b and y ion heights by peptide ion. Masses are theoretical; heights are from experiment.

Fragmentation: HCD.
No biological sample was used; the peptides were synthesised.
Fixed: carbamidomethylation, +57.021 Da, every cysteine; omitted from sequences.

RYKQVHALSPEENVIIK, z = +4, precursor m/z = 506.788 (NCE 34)
147.113 100 y1
187.144 7 y3++
260.197 53 y2
361.873 3 b9+++
373.281 15 y3
394.224 10 b10+++
406.730 13 b6++
442.248 16 b7++
471.269 12 y8++
472.349 9 y4
498.791 15 b8++
526.295 4 y14+++
542.307 80 b9++
586.392 5 y5
655.354 17 b11++
715.435 13 y6
719.875 6 b12++
776.897 8 b13++
844.477 4 y7
941.530 3 y8

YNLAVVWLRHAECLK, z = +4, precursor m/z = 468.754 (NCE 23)
147.113 2 y1
260.197 1 y2
278.114 44 b2
310.657 2 y5++
342.855 1 y8+++
391.198 9 b3
404.882 12 y9+++
420.228 2 y3
437.905 22 y10+++
457.237 5 y7++
462.235 10 b4
470.927 39 y11+++
494.606 48 y12+++
513.779 22 y8++
532.301 100 y13+++
549.270 2 y4
561.303 12 b5
570.315 37 y14+++
606.819 89 y9++
620.307 3 y5
656.353 66 y10++
660.372 2 b6
705.887 57 y11++
741.406 70 y12++
757.366 2 y6
797.948 2 y13++

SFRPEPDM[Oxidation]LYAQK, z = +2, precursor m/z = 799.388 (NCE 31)
147.113 75 y1
275.171 32 y2
346.208 76 y3
391.209 41 b3
488.713 74 b8++
545.255 33 b9++
617.304 28 b5
626.787 24 b10++
829.384 100 b7
976.419 44 b8
1089.503 74 b9
1252.567 52 b10
1323.604 49 b11
1451.662 30 b12

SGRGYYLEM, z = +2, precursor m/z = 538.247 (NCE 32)
150.058 70 y1
279.101 7 y2
301.162 6 b3
342.659 3 b6++
358.183 2 b4
392.185 1 y3
399.201 2 b7++
521.247 13 b5
684.310 100 b6
797.394 91 b7
926.437 63 b8